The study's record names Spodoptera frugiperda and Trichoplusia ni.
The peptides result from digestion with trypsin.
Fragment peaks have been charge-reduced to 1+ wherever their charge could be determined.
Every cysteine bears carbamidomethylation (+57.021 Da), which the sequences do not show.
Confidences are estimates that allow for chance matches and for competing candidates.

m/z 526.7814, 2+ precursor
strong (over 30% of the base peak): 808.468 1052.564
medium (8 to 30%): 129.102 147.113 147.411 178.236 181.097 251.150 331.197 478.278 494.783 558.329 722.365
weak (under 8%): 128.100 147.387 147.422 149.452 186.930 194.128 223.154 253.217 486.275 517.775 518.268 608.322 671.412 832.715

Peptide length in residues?
Number of residues: 9.

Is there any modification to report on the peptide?
Yes; oxidation on M1.

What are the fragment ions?
y1 at 147.113, y3 at 331.197, y5 at 558.329, y6 at 671.412, y7 at 808.468, b5 at 608.322, b6 at 722.365, y1-H2O at 129.102, b2-CH4SO at 181.097, prec-CH4SO(2+) at 494.783, prec-H2O(2+) at 517.775, prec-NH3(2+) at 518.268, int HI-CO at 223.154, int HI at 251.150, int HIIN at 478.278

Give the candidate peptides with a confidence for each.
M[Oxidation]PHIINPSK
Confidence: 99%